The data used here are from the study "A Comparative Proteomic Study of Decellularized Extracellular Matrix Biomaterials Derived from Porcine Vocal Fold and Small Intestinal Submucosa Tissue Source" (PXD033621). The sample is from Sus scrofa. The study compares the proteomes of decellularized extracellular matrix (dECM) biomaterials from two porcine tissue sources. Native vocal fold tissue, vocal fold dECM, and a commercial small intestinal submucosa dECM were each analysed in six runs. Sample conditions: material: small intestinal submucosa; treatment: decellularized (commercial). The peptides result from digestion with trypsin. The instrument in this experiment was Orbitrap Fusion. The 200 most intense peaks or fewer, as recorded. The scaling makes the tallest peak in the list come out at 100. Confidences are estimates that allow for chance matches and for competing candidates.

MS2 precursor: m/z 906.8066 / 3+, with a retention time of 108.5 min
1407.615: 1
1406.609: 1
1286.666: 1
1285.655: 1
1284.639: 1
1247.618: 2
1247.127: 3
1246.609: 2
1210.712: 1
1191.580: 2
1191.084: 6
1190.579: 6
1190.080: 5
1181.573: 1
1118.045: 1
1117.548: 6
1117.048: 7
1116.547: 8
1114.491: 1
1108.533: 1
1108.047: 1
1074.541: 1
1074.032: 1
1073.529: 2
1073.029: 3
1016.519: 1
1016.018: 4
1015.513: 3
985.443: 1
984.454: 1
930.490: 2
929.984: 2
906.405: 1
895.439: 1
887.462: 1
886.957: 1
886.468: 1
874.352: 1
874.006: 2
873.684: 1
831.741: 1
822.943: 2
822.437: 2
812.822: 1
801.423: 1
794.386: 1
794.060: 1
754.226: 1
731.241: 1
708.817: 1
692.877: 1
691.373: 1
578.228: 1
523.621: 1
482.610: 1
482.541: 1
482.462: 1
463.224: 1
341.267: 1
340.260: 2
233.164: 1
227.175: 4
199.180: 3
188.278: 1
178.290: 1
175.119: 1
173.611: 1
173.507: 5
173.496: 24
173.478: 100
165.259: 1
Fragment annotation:
- 175.119: y1 +R
- 801.423: y7
- 692.877: y13++
- 822.437: y16++ +GTT
- 886.468: y17++ +Q
- 929.984: y18++ +S
- 1015.513: y20++ +GN
- 1073.029: y21++ +D
- 1116.547: y22++ +S
- 1190.080: y23++ +F
- 227.175: b2 +LL
- 340.260: b3 +L
- 1181.573: y23-NH3++
- 199.180: a2
- 822.943: y16++ isotope
- 930.490: y18++ isotope
- 1016.018: y20++ isotope
- 1016.519: y20++ 2nd isotope
- 1073.529: y21++ isotope
- 1074.032: y21++ 2nd isotope
- 1074.541: y21++ 3rd isotope
- 1117.048: y22++ isotope
- 1117.548: y22++ 2nd isotope
- 1118.045: y22++ 3rd isotope
- 1190.579: y23++ isotope
- 1191.084: y23++ 2nd isotope
- 1191.580: y23++ 3rd isotope
Candidates: {"LLLFSDGNSQGTTAAAIEKAVQEAQR": "90%"}
PTMs: none
Calculated mass: 2717.3984 Da
Bond coverage: 11 of 25
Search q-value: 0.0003
Measured neutral mass: 2717.398 Da